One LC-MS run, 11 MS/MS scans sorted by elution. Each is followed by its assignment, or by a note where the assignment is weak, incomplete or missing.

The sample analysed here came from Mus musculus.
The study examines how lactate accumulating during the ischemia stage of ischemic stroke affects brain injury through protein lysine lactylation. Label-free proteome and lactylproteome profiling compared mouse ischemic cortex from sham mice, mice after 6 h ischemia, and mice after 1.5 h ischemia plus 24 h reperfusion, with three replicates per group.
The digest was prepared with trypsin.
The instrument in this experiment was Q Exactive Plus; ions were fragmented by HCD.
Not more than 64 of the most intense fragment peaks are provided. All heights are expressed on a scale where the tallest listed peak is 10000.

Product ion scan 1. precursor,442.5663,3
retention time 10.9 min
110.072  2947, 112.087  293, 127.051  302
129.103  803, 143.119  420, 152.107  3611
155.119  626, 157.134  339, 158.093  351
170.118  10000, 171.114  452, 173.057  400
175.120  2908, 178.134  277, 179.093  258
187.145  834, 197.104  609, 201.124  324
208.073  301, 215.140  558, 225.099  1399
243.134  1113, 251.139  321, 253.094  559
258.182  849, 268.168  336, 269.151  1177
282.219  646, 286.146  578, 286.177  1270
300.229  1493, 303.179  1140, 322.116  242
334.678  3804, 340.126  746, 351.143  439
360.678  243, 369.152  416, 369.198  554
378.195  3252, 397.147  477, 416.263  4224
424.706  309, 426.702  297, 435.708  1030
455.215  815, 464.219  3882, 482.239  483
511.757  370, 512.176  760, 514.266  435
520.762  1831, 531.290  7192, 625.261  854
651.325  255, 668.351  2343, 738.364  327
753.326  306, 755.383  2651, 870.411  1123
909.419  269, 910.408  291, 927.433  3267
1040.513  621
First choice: AK[hydroxyisobutyryl]LGDSHDLQR
Estimated probability: 90%
Theoretical neutral mass: 1324.6735 Da
Mass error: +2.7 ppm
Share of listed intensity explained: 67%
Organism: Mus musculus
Fragment annotation: 531.290: y4, 416.263: y3, 464.219: y8^2, 334.678: y5^2, 927.433: y8, 378.195: y6^2, 110.072: imm(H), 175.120: y1, 755.383: y6, 668.351: y5, 520.762: y9^2, 225.099: internal-SH, 286.177: b2, 269.151: b2-17, 303.179: y2, 870.411: y7, 435.708: y7^2, 258.182: a2, 455.215: y8-18^2, 340.126: internal-DSH, 1040.513: y9, 197.104: internal-SH-28, 253.094: internal-HD, 397.147: internal-GDSH, 171.114: internal-LG, 514.266: y4-17, 143.119: internal-LG-28, 173.057: internal-GD, 511.757: y9-18^2, 158.093: y1-17, 268.168: b2-18, 426.702: y7-18^2, 112.087: imm(R-17), 910.408: y8-17, 909.419: y8-18, 651.325: y5-17, 322.116: internal-DSH-18

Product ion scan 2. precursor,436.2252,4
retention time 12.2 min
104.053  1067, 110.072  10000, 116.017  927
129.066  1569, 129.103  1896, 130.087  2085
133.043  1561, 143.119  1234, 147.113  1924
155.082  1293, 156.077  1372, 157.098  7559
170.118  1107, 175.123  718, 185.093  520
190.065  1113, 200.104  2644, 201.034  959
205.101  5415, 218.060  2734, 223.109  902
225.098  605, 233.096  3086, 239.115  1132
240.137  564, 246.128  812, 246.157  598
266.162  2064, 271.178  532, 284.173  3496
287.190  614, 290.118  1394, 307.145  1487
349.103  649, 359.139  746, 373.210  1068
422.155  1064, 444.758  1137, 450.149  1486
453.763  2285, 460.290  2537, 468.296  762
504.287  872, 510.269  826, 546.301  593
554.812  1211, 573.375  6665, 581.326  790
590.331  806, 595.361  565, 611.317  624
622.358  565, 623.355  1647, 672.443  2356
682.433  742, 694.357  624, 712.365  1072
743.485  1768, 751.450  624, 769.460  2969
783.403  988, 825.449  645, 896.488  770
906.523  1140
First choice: TMGC[Carbamidomethyl]LATTHSK[hydroxyisobutyryl]AIHK
Estimated probability: 90%
Theoretical neutral mass: 1740.8651 Da
Mass error: +3.8 ppm
Share of listed intensity explained: 56%
Organism: Mus musculus
Fragment annotation: 110.072: imm(H), 205.101: a2, 284.173: y2, 233.096: b2, 769.460: y6, 218.060: internal-GC[Carbamidomethyl], 453.763: y7^2, 130.087: y1-17, 266.162: y2-18, 147.113: y1, 129.103: y1-18, 133.043: imm(C(cam)), 450.149: b4, 290.118: b3, 554.812: y9^2, 906.523: y7, 444.758: y7-18^2, 239.115: internal-TH, 190.065: internal-GC[Carbamidomethyl]-28, 373.210: internal-SK[hydroxyisobutyryl]A, 104.053: imm(M), 422.155: a4, 504.287: y8^2, 510.269: internal-HSK[hydroxyisobutyryl]A, 590.331: y10^2, 581.326: y10-18^2, 468.296: y4, 682.433: y5, 349.103: internal-MGC[Carbamidomethyl], 751.450: y6-18, 225.098: internal-HS, 546.301: y9-17^2

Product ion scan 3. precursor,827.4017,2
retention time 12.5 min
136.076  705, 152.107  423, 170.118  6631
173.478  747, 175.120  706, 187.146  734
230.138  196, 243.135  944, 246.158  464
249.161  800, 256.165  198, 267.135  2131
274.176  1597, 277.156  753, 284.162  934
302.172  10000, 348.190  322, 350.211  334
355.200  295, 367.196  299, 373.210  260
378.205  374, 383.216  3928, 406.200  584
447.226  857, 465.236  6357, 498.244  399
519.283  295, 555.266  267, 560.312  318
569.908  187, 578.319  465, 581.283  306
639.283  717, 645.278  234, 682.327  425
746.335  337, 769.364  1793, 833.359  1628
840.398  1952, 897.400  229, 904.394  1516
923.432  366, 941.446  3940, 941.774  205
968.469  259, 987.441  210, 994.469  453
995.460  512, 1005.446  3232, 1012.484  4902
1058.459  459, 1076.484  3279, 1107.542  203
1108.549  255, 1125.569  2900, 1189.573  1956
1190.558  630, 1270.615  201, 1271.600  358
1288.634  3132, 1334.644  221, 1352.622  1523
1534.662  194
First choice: SK[hydroxyisobutyryl]YLATASTM[Oxidation]DHAR
Estimated probability: 85%
Theoretical neutral mass: 1652.7828 Da
Mass error: +3.6 ppm
Share of listed intensity explained: 77%
Organism: Mus musculus
Fragment annotation: 302.172: b2, 465.236: b3, 1012.484: y10-64, 941.446: y9-64, 383.216: y3, 1076.484: y10, 1005.446: y9, 1288.634: y12-64, 1125.569: y11-64, 1189.573: y11, 840.398: y8-64, 769.364: y7-64, 833.359: y7, 274.176: a2, 1352.622: y12, 904.394: y8, 284.162: b2-18, 447.226: b3-18, 249.161: internal-YL-28, 277.156: internal-YL, 175.120: y1, 136.076: imm(Y), 578.319: b4, 246.158: y2, 682.327: y6-64, 498.244: y4, 378.205: internal-K[hydroxyisobutyryl]Y, 1271.600: b11, 746.335: y6, 350.211: internal-K[hydroxyisobutyryl]Y-28, 348.190: internal-YLA, 560.312: b4-18, 581.283: y5-64, 645.278: y5, 987.441: y9-18

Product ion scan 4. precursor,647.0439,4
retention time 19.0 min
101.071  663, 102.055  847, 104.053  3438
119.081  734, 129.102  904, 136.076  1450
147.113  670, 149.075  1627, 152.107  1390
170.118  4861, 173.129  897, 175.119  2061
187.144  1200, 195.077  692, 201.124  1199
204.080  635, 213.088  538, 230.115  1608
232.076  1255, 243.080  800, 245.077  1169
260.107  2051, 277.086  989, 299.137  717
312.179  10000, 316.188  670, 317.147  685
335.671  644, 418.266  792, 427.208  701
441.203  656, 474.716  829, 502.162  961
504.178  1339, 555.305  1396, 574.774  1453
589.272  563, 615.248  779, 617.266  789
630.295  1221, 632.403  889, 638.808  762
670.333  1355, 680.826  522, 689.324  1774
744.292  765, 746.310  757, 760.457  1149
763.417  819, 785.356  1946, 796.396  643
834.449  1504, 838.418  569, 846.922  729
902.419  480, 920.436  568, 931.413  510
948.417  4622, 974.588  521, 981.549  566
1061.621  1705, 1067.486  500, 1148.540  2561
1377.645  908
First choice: MQEDIEM[Oxidation]TK[hydroxyisobutyryl]TQSIYDDKN[Deamidated]HR
Estimated probability: 35%
Fragment annotation: 312.179: y2, 948.417: y7, 104.053: imm(M), 1148.540: y9, 175.119: y1, 260.107: b2, 785.356: y6, 689.324: y11^2, 230.115: internal-TQ, 574.774: y9^2, 136.076: imm(Y), 555.305: y4, 670.333: y5, 504.178: b4, 630.295: y10-17^2, 201.124: internal-SI, 245.077: internal-ED, 277.086: internal-EM[Oxidation], 1377.645: y11, 173.129: internal-SI-28, 102.055: imm(E), 474.716: y7^2, 243.080: b2-17, 617.266: b5, 638.808: y10^2, 746.310: b6, 846.922: y13^2, 299.137: internal-TQS-18, 427.208: y3, 317.147: internal-TQS, 316.188: internal-TK[hydroxyisobutyryl], 101.071: imm(Q), 335.671: y5^2, 796.396: y12^2, 838.418: y13-17^2, 920.436: y14^2, 589.272: a5, 680.826: y11-17^2, 931.413: y7-17

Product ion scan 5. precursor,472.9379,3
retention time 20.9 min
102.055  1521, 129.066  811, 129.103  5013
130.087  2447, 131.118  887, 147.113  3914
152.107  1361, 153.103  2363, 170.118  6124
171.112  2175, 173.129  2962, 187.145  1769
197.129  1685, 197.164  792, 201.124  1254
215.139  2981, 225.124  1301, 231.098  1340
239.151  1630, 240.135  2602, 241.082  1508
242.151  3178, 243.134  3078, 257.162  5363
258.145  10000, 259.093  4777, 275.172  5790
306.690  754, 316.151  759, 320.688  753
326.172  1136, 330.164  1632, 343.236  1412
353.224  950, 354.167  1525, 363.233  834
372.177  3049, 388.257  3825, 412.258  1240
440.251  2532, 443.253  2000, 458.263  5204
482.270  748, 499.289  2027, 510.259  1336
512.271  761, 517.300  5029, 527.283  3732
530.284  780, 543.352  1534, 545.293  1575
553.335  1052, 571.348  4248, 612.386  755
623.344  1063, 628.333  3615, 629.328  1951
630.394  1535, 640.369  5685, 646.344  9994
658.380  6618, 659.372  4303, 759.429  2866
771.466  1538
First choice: K[hydroxyisobutyryl]KDLSLEEIQK
Estimated probability: 75%
Close rivals: KK[hydroxyisobutyryl]DLSLEEIQK - 15%
Same sequence; the site is what is uncertain.
Fragment annotation (best match): 258.145: y2-17, 646.344: y5, 658.380: b5, 275.172: y2, 640.369: b5-18, 257.162: y2-18, 458.263: b3, 517.300: y4, 129.103: y1-18, 259.093: internal-EE, 571.348: b4, 147.113: y1, 388.257: y3, 628.333: y5-18, 242.151: internal-IQ, 243.134: internal-LE, 372.177: internal-LEE, 215.139: internal-LE-28, 173.129: internal-LS-28, 759.429: y6, 440.251: b3-18, 130.087: y1-17, 499.289: y4-18, 443.253: internal-LSLE, 187.145: a1, 771.466: b6, 543.352: a4, 354.167: internal-LEE-18, 102.055: imm(E), 241.082: internal-EE-18, 343.236: b2, 231.098: internal-EE-28, 225.124: internal-LE-18, 201.124: internal-LS, 553.335: b4-18, 316.151: internal-DLS, 320.688: b5-18^2

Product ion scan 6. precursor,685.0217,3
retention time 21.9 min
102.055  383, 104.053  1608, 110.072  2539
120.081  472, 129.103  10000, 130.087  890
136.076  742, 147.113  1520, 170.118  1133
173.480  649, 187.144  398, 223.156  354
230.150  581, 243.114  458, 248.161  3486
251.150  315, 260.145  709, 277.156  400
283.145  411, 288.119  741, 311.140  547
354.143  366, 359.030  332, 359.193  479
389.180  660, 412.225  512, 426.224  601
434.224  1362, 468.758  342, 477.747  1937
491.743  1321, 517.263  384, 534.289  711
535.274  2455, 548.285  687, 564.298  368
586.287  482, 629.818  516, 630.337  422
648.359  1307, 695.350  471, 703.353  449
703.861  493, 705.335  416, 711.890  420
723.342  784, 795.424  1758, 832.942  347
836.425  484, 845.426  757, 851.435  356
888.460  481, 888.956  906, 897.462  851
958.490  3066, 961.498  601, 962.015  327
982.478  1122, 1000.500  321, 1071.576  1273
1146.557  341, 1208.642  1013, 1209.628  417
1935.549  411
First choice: MKENQK[hydroxyisobutyryl]HIYFITGETK
Estimated probability: 90%
Theoretical neutral mass: 2052.0350 Da
Mass error: +4.0 ppm
Share of listed intensity explained: 81%
Organism: Mus musculus
Fragment annotation: 129.103: y1-18, 248.161: y2, 958.490: y8, 110.072: imm(H), 535.274: y5, 795.424: y7, 104.053: imm(M), 147.113: y1, 434.224: y4, 491.743: b7^2, 648.359: y6, 1071.576: y9, 982.478: b7, 1208.642: y10, 888.956: y14-17^2, 130.087: y1-17, 897.462: y14^2, 845.426: b6, 136.076: imm(Y), 288.119: internal-TGE, 260.145: b2, 548.285: b8^2, 389.180: b3, 961.498: y15^2, 230.150: y2-18, 311.140: internal-YF, 629.818: b9^2, 703.861: b10^2 M+1, 586.287: internal-ENQK[hydroxyisobutyryl], 888.460: y14-18^2, 359.193: y3-18, 120.081: imm(F), 243.114: b2-17, 703.353: b10^2, 630.337: y6-18, 711.890: y11^2, 283.145: internal-YF-28, 277.156: internal-IY, 517.263: y5-18, 102.055: imm(E), 223.156: internal-HI-28, 832.942: y13^2, 251.150: internal-HI

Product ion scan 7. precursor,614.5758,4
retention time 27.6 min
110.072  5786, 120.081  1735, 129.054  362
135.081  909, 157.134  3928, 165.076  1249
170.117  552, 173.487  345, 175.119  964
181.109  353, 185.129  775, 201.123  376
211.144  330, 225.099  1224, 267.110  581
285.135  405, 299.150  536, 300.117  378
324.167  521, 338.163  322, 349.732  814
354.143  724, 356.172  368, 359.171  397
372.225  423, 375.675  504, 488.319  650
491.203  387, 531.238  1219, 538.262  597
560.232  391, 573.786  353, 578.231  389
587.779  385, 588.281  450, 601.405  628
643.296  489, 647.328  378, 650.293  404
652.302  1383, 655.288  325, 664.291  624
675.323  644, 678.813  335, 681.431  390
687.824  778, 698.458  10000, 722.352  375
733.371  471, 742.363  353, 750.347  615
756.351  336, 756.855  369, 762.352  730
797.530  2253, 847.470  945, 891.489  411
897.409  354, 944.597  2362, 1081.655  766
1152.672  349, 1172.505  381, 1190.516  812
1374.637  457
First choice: AISHEHSPSDLEAHFVPLVK[hydroxyisobutyryl]R
Estimated probability: 90%
Theoretical neutral mass: 2454.2656 Da
Mass error: +3.5 ppm
Share of listed intensity explained: 78%
Organism: Mus musculus
Fragment annotation: 698.458: y5, 110.072: imm(H), 157.134: a2, 944.597: y7, 797.530: y6, 120.081: imm(F), 652.302: b12^2, 225.099: internal-SH, 531.238: b10^2, 175.119: y1, 847.470: y14^2, 349.732: y5^2, 687.824: b13^2, 185.129: b2, 1081.655: y8, 762.352: b7, 354.143: internal-SHE, 488.319: y3, 675.323: b6, 601.405: y4, 538.262: b5, 267.110: internal-HE, 643.296: b12-18^2, 1374.637: b13, 588.281: b11^2 M+1, 372.225: y2-17, 285.135: internal-HF, 681.431: y5-17, 491.203: internal-SHEH, 587.779: b11^2, 647.328: a6, 201.123: internal-IS, 756.855: b14^2 M+1, 356.172: internal-AHF, 756.351: b14^2, 678.813: b13-18^2, 211.144: internal-PL, 338.163: b6^2

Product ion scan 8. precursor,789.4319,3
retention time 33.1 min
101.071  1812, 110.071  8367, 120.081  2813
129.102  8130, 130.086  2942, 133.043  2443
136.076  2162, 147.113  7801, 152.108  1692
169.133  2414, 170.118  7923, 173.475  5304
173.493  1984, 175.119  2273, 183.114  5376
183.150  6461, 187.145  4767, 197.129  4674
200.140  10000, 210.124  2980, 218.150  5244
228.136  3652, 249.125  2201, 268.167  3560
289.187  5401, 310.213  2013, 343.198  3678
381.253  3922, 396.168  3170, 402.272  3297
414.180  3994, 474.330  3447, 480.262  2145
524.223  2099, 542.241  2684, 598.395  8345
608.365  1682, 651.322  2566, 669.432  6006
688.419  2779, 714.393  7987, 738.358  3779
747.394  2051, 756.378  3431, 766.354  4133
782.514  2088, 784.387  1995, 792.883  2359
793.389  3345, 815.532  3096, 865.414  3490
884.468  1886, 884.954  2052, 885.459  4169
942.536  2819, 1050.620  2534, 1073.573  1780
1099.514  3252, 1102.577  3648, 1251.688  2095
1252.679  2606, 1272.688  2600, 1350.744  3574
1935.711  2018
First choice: EFHGAK[hydroxyisobutyryl]KPIGLC[Carbamidomethyl]C[Carbamidomethyl]IAPVLAAK
Estimated probability: 90%
Theoretical neutral mass: 2365.2650 Da
Mass error: +3.7 ppm
Share of listed intensity explained: 56%
Organism: Mus musculus
Fragment annotation: 200.140: y2-18, 110.071: imm(H), 598.395: y6, 129.102: y1-18, 147.113: y1, 669.432: y7, 289.187: y3, 218.150: y2, 885.459: b15^2 M+1, 414.180: b3, 381.253: internal-PIGL, 738.358: b6-18, 343.198: internal-GAK[hydroxyisobutyryl], 1102.577: y10, 268.167: internal-PIG, 756.378: b6, 793.389: b13^2 M+1, 402.272: y4, 396.168: b3-18, 130.086: y1-17, 942.536: y9, 120.081: imm(F), 542.241: b5, 1272.688: y12, 133.043: imm(C(cam)), 792.883: b13^2, 249.125: a2, 524.223: b5-18, 782.514: y8, 884.954: b15^2, 310.213: internal-PVL, 784.387: b13-17^2, 884.468: b7

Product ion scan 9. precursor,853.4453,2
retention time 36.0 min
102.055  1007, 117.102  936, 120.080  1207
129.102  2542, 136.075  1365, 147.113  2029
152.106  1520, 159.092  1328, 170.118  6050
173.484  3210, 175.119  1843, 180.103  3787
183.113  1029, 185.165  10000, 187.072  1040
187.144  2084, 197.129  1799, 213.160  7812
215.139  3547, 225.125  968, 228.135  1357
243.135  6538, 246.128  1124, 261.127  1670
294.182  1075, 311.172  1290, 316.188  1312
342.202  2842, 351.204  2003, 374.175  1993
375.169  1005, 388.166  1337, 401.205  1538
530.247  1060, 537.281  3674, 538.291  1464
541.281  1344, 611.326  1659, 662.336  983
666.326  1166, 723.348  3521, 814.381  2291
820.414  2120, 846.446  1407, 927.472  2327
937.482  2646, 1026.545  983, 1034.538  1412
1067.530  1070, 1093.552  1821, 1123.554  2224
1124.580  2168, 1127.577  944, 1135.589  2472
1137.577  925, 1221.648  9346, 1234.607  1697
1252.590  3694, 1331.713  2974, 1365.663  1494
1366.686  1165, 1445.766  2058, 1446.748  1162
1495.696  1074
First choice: LM[Oxidation]NPVTK[hydroxyisobutyryl]FNTPWR
Estimated probability: 40%
Fragment annotation: 1331.713: y10, 1135.589: y8, 820.414: y6, 1445.766: y11, 175.119: y1, 197.129: b2-64, 261.127: b2, 1034.538: y7, 159.092: imm(W), 311.172: b3-64, 120.080: imm(F), 375.169: b3

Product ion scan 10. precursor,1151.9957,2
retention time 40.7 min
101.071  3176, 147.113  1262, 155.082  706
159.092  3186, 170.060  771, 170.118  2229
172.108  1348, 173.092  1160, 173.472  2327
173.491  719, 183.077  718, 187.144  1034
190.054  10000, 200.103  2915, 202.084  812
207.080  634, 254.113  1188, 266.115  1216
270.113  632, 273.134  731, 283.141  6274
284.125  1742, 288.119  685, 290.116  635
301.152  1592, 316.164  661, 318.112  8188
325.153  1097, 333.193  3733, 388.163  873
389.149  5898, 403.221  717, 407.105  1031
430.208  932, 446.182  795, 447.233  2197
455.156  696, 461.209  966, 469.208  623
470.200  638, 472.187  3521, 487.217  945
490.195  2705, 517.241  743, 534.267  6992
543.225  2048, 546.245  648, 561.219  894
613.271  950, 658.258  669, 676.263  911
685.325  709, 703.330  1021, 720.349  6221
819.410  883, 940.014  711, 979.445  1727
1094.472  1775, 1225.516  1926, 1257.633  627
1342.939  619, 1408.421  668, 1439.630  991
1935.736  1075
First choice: TMQ[Deamidated]ATADSTK[Acetyl]MDC[Carbamidomethyl]VWSNWK
Estimated probability: 85%
Theoretical neutral mass: 2301.9704 Da
Mass error: +2.8 ppm
Share of listed intensity explained: 31%
Organism: Mus musculus
Fragment annotation: 534.267: y4, 720.349: y5, 333.193: y2, 159.092: imm(W), 447.233: y3, 1225.516: y9, 1094.472: y8, 979.445: y7, 147.113: y1, 407.105: internal-MDC[Carbamidomethyl], 703.330: y5-17, 430.208: y3-17, 819.410: y6, 388.163: internal-WSN, 446.182: internal-C[Carbamidomethyl]VW, 517.241: y4-17, 288.119: internal-TAD, 316.164: y2-17

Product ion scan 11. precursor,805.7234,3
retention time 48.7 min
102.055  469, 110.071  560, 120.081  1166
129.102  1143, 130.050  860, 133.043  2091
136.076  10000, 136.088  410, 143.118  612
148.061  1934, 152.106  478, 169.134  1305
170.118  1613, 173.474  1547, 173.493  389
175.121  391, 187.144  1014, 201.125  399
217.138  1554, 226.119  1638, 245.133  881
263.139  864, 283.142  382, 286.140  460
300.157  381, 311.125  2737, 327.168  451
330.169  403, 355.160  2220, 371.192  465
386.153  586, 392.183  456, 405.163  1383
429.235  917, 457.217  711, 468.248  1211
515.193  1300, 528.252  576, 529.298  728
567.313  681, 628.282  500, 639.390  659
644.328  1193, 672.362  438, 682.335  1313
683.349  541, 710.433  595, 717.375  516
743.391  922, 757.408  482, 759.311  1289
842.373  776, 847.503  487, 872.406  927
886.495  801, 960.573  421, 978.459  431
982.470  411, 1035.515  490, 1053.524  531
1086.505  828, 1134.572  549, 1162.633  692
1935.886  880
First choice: LMC[Carbamidomethyl]PQEIVDYIADKK[hydroxyisobutyryl]DVYE
Estimated probability: 55%
Close rivals: LMC[Carbamidomethyl]PQEIVDYIADK[hydroxyisobutyryl]KDVYE - 35%
Same sequence; the site is what is uncertain.
Organism: Mus musculus
Fragment annotation (best match): 136.076: imm(Y), 311.125: y2, 355.160: internal-PQE, 133.043: imm(C(cam)), 148.061: y1, 217.138: a2, 405.163: b3, 515.193: internal-C[Carbamidomethyl]PQE, 759.311: b6, 468.248: internal-PQEI, 872.406: b7, 429.235: internal-K[hydroxyisobutyryl]DV, 245.133: b2, 130.050: y1-18, 1086.505: b9, 529.298: internal-ADKK[hydroxyisobutyryl], 567.313: internal-PQEIV, 386.153: internal-C[Carbamidomethyl]PQ, 1134.572: b18^2, 1053.524: y8, 1035.515: y8-18, 102.055: imm(E), 371.192: internal-QEI, 392.183: y3-18, 982.470: y7, 300.157: internal-IAD